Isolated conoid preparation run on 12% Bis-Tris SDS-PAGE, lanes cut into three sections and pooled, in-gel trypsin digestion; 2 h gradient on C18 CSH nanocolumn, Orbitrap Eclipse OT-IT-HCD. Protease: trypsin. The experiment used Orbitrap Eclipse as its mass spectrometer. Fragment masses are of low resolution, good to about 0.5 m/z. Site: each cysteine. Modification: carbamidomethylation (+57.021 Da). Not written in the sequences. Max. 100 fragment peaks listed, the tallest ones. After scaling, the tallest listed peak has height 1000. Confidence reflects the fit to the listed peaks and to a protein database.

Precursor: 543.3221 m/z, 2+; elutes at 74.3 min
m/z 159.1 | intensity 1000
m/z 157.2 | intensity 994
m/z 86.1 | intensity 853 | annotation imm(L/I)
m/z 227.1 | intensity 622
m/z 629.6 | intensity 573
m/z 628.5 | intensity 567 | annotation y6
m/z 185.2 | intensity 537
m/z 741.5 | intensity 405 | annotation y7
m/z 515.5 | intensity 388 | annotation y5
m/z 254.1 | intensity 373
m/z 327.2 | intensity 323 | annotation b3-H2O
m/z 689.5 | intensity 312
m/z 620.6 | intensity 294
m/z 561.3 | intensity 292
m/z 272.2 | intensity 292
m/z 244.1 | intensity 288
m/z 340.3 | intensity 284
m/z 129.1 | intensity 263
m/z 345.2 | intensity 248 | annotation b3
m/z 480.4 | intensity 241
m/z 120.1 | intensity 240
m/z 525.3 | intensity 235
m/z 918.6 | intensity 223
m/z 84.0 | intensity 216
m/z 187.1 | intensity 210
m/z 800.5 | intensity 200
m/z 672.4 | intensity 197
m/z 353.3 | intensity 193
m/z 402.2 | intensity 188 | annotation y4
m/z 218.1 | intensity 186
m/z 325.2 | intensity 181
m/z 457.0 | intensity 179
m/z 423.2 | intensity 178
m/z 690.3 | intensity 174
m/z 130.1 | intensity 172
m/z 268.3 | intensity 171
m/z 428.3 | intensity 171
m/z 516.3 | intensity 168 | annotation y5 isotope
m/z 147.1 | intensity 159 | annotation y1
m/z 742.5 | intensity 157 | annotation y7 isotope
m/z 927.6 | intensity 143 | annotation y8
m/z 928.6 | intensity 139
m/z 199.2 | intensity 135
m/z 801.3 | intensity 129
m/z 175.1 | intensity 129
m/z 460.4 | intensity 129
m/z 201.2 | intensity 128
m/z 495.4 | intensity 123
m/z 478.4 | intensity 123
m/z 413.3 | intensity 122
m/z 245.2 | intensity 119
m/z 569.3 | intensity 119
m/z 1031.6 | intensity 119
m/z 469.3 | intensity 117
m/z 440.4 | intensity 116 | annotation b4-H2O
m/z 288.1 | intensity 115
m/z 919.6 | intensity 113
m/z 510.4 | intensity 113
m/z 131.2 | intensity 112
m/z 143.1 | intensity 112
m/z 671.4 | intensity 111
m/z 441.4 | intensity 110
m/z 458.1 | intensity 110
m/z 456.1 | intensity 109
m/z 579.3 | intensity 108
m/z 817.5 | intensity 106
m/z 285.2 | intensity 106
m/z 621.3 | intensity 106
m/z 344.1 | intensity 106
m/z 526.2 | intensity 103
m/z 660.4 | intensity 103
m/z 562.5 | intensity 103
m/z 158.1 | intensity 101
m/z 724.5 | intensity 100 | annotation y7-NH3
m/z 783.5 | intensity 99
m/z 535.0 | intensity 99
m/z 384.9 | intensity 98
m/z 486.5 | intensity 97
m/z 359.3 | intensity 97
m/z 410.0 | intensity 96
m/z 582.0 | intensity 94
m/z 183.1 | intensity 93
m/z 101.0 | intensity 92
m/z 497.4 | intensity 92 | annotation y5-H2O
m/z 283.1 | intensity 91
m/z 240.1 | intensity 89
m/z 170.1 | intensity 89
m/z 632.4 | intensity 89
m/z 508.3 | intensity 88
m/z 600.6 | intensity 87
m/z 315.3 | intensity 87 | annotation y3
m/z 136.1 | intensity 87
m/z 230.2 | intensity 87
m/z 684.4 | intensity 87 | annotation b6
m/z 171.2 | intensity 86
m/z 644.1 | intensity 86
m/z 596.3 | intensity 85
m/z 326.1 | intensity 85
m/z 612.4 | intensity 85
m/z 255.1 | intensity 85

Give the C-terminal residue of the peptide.
That is lysine (K).

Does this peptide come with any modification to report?
No, nothing to report.

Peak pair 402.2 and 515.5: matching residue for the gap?
gap=113.3; residue=leucine or isoleucine (L/I); residue mass=113.1

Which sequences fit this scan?
GTWLLLSAPK
Chance of being right: 0.99

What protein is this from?
Erythrocyte membrane pfemp3, related protein (TGME49_268580, S8G906), residues 255 to 264.

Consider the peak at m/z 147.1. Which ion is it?
The ion at m/z 147.1 is y1, corresponding to the last residue (K), charge 1+.

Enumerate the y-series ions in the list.
y1, y3, y4, y5, y6, y7 and y8.